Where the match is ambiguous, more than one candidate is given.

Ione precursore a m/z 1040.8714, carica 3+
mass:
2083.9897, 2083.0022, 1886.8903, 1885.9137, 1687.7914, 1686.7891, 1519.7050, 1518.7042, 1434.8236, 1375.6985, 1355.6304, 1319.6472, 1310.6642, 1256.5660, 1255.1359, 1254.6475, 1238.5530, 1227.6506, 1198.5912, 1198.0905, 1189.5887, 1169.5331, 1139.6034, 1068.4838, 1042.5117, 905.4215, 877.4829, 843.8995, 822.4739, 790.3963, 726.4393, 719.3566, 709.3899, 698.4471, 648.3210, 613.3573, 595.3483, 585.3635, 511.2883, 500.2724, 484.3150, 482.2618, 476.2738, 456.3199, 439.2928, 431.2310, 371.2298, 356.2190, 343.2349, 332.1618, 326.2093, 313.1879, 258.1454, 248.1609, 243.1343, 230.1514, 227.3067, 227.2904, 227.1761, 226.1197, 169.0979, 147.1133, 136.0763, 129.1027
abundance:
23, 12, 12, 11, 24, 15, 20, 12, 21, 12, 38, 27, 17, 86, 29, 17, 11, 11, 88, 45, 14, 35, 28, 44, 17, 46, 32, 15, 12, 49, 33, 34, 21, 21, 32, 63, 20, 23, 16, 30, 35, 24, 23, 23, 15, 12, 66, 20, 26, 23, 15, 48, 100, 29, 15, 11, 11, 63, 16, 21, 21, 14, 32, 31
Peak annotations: y1-H2O 129.1027, immonium Y 136.0763, y1 147.1133, internal PA 169.0979, internal LL 227.1761, a3 230.1514, internal LE 243.1343, y2 248.1609, b3 258.1454, internal PSK 313.1879, internal PAY 332.1618, a4 343.2349, internal LLE 356.2190, b4 371.2298, internal PAYV 431.2310, a5 456.3199, y4 476.2738, b5 484.3150, internal PSKPT 511.2883, a6 585.3635, b6-H2O 595.3483, b6 613.3573, y6 648.3210, a7 698.4471, y7 719.3566, b7 726.4393, y8 790.3963, y16^2 843.8995, y9 905.4215, y10 1068.4838, y11 1169.5331, y23^2 1198.0905, y23^2+i 1198.5912, y12-H2O 1238.5530, y12 1256.5660, y13 1355.6304, y26^2 1375.6985, b14 1434.8236, y14 1518.7042, y14+i 1519.7050, y16 1686.7891, y16+i 1687.7914, y20 2083.0022, y20+i 2083.9897
Top hit: SGLLLELPSKPTPTPAYVSTYDAAGDEVTK (confident)
Molecular formula: C140H222N32O48 | Bond coverage: 19 of 29 | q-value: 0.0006 | Neutral mass: 3119.592 Da

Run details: organism=Arabidopsis thaliana. Conditions of this sample: strain: Col-0; material: seedlings, 7-day-old; extract: streptavidin pull-down of biotinylated proteins, on-bead trypsin digest. Protease: trypsin. The instrument was Orbitrap Exploris 480, and the fragmentation method was HCD.